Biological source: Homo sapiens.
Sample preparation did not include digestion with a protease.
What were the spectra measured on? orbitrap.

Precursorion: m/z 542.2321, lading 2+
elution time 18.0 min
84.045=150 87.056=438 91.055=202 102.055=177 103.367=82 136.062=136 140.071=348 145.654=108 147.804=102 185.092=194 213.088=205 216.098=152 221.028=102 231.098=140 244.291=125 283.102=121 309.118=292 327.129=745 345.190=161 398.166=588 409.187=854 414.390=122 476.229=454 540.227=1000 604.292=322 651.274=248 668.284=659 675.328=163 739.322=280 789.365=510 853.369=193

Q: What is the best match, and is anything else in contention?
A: ETNAQMSRM[Oxidation] [very likely]

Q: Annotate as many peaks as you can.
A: 84.045 (immonium E-H2O) | 87.056 (immonium N) | 102.055 (a1+) | 213.088 (b2-H2O+) | 216.098 (int. TN) | 231.098 (b2+) | 327.129 (b3-H2O+) | 345.190 (y3-CH4SO+) | 398.166 (b4-H2O+) | 409.187 (y3+) | 476.229 (y4-CH4SO+) | 540.227 (y4+) | 604.292 (y5-CH4SO+) | 668.284 (y5+) | 675.328 (y6-CH4SO+) | 739.322 (y6+) | 789.365 (y7-CH4SO+) | 853.369 (y7+)

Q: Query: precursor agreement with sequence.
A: The error is +1.1 ppm relative to the theoretical m/z of 542.2315.

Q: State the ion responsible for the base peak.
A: The signal at m/z 540.227 corresponds to y4+, namely the last 4 residues (MSRM), charge 1+.